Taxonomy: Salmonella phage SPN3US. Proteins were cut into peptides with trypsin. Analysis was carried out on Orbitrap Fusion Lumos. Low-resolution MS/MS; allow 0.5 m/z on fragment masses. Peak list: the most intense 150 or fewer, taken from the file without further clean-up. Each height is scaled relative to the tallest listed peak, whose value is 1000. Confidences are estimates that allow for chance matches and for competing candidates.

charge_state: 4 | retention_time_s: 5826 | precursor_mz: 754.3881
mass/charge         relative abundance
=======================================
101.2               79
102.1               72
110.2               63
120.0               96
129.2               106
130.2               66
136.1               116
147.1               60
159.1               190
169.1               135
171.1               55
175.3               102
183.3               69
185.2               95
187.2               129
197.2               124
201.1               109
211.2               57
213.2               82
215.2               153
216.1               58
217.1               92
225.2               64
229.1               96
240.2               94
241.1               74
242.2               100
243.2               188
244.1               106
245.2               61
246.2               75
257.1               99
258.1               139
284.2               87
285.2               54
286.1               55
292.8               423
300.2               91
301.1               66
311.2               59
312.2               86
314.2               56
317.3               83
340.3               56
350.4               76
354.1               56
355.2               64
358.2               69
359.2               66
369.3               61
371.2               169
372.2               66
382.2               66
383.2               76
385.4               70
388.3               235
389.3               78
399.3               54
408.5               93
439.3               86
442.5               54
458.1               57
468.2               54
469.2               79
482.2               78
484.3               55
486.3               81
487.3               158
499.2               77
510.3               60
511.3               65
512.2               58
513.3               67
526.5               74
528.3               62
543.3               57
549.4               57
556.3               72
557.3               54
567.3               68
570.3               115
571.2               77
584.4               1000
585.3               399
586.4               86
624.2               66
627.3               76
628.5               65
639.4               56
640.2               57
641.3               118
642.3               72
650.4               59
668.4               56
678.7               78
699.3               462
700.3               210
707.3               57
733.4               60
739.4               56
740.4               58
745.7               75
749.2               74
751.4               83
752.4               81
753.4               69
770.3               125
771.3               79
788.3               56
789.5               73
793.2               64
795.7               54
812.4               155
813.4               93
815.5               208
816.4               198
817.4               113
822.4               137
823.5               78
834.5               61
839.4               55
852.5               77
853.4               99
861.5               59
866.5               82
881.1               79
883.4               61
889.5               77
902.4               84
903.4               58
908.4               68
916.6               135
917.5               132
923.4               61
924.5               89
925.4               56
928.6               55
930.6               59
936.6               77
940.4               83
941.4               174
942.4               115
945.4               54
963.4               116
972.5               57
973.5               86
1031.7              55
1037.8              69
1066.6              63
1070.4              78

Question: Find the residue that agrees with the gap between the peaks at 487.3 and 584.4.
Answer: Gap: 97.1 | Match: proline (P) | Residue mass: 97.1

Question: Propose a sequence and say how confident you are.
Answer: IEQQAAELGWEALHQQLQEIDPVAAAR
Confidence: almost certain

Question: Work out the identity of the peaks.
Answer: [(246.2, "y(2)"), (317.3, "y(3)"), (388.3, "y(4)"), (487.3, "y(5)"), (584.4, "y(6)"), (292.8, "y(6)++"), (699.3, "y(7)"), (812.4, "y(8)"), (941.4, "y(9)"), (243.2, "b(2)"), (499.2, "b(4)"), (570.3, "b(5)"), (641.3, "b(6)"), (770.3, "b(7)"), (883.4, "b(8)"), (940.4, "b(9)"), (853.4, "b(15)++"), (973.5, "b(17)++"), (229.1, "y(2)-NH3"), (300.2, "y(3)-NH3"), (482.2, "b(4)-NH3"), (371.2, "b(3) or y(4)-NH3"), (159.1, "imm. W"), (389.3, "y(4) isotope"), (585.3, "y(6) isotope"), (700.3, "y(7) isotope"), (771.3, "b(7) isotope"), (813.4, "y(8) isotope"), (942.4, "y(9) isotope")]

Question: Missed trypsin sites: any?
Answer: No missed cleavages.